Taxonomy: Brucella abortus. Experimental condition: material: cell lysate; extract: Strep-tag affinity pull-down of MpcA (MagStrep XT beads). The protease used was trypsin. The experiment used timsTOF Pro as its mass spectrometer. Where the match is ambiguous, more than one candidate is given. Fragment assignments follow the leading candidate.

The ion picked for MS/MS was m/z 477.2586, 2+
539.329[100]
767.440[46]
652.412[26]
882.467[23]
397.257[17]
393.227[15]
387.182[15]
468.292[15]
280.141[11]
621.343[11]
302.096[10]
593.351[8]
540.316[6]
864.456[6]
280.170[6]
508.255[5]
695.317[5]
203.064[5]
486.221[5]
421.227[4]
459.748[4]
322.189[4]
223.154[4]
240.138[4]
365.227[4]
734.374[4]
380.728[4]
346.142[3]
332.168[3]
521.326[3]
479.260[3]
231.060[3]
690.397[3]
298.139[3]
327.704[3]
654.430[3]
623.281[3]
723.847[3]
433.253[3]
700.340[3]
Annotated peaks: 397.257 (y3) | 468.292 (y4) | 539.329 (y5) | 652.412 (y6) | 767.440 (y7) | 882.467 (y8) | 302.096 (b3) | 486.221 (b5) | 864.456 (y8-18) | 203.064 (DD-28 internal) | 231.060 (DD internal) | 280.141 (AAH internal) | 322.189 (AHL internal) | 393.227 (IAAH internal)
Best hit: ADDIAAHLK
Confidence: almost certain, 99%
Runners-up: none found
Mods: none | Mass error: +5.1 ppm | Cleavages seen: 6 of 8 | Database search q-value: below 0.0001 | From protein: CcoO, cytochrome c oxidase, cbb3-type, subunit II (ccoO, Q57EZ8) | Order not fixed by the main ion series: H7-K9